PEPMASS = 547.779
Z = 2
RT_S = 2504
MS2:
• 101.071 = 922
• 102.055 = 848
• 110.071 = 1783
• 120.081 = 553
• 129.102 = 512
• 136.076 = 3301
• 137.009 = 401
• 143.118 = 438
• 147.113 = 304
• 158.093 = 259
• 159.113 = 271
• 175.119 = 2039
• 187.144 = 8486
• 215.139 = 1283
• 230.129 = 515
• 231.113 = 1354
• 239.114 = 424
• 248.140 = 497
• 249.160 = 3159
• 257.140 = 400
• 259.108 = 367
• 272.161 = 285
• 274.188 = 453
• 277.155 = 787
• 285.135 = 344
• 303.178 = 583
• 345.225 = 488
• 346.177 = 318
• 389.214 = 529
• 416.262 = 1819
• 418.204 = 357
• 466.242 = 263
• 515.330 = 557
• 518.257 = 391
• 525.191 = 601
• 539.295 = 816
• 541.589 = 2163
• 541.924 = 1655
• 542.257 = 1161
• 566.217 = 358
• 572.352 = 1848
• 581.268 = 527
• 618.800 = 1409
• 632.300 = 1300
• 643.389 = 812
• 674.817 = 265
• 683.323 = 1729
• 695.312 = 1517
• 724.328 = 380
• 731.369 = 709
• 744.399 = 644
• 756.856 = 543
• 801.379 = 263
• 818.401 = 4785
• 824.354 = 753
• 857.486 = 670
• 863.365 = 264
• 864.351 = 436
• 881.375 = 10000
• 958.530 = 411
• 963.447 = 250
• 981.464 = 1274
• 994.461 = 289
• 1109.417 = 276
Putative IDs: {"IYSVNEGNAK": "99%"}
Modified residues: none
Molecular formula: C47H75N13O17
Calculated mass: 1093.5404 Da
Measured neutral mass: 1093.543 Da
Residues whose order the peaks leave open: G7-A9
Peak assignments:
mz,ion
147.11,y1 +K
389.21,y4 +GNA
518.26,y5 +E
632.30,y6 +N
731.37,y7 +V
818.40,y8 +S
981.46,y9 +Y
277.16,b2 +IY
129.10,y1-H2O
801.38,y8-NH3
963.45,y9-H2O
346.18,b3-H2O
249.16,a2
102.06,immonium E
136.08,immonium Y

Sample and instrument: The study examines protein phosphorylation changes in conditioned seeds of the root parasitic weed branched broomrape during early germination induced by the synthetic strigolactone analog rac-GR24. Conditioned seeds were treated with GR24 or water for 30 min and 6 h, and peptides before and after phosphopeptide enrichment were profiled. Only one run is deposited here. Recorded for this sample: organism: Phelipanche ramosa; material: seeds. The proteins had been digested by trypsin. Instrument = Orbitrap Exploris 240; fragmentation = HCD.